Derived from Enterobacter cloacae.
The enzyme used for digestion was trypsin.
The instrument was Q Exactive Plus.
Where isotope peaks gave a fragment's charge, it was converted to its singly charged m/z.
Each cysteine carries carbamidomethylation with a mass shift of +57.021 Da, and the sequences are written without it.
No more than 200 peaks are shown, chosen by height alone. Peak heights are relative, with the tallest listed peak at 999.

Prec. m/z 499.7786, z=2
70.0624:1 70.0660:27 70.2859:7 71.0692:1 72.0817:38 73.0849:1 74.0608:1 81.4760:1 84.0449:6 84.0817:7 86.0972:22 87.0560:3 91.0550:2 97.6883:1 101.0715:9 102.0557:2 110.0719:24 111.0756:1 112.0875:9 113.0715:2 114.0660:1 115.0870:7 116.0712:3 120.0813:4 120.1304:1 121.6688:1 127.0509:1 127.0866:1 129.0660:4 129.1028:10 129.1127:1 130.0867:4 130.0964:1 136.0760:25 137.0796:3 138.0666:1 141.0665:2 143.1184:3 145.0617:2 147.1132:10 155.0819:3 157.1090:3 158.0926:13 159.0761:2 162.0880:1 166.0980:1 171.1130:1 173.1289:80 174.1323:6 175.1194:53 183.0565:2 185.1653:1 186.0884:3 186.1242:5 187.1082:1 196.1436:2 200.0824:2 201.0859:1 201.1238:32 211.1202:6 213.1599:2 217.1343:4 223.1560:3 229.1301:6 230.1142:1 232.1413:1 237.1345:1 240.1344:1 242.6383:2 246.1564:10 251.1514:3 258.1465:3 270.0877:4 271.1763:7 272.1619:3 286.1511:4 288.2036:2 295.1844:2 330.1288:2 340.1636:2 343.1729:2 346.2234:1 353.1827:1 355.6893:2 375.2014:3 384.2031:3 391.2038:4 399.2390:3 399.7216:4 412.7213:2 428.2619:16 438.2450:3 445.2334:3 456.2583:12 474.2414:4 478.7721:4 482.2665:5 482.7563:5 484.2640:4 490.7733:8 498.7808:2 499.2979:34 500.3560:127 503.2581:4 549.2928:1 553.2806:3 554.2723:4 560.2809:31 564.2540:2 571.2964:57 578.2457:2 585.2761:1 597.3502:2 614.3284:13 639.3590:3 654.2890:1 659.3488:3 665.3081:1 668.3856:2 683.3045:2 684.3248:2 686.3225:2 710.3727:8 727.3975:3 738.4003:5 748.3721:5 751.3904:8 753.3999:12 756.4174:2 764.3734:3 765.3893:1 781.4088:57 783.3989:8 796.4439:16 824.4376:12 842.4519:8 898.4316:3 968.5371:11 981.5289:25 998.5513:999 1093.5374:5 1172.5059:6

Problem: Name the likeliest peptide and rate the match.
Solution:
1) SIARPNNAR - confident

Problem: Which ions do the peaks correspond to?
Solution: 175.1194 (y1) | 246.1564 (y2) | 474.2414 (y4) | 571.2964 (y5) | 286.1511 (y5^2) | 727.3975 (y6) | 399.7216 (y7^2) | 456.2583 (y8^2) | 201.1238 (b2) | 272.1619 (b3) | 428.2619 (b4) | 639.3590 (b6) | 753.3999 (b7) | 824.4376 (b8) | 412.7213 (b8^2) | 157.1090 (y1-18) | 158.0926 (y1-17) | 229.1301 (y2-17) | 343.1729 (y3-17) | 554.2723 (y5-17) | 710.3727 (y6-17) | 355.6893 (y6-17^2) | 781.4088 (y7-17) | 391.2038 (y7-17^2) | 173.1289 (a2) | 796.4439 (a8) | 490.7733 (parent-18^2) | 998.5513 (parent) | 70.0660 (immonium P) | 86.0972 (immonium L/I) | 87.0560 (immonium N) | 112.0875 (immonium R-17) | 129.1127 (immonium R) | 71.0692 (immonium P M+1) | 174.1323 (a2 M+1)

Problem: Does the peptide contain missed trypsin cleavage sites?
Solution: Count: 0.

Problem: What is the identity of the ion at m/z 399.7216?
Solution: The ion y7^2 accounts for m/z 399.7216: the last 7 residues (ARPNNAR), charge 2+.

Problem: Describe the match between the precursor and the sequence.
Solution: The computed m/z is 499.7781; the error is therefore +0.9 ppm.

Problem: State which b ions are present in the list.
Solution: b2, b3, b4, b6, b7 and b8.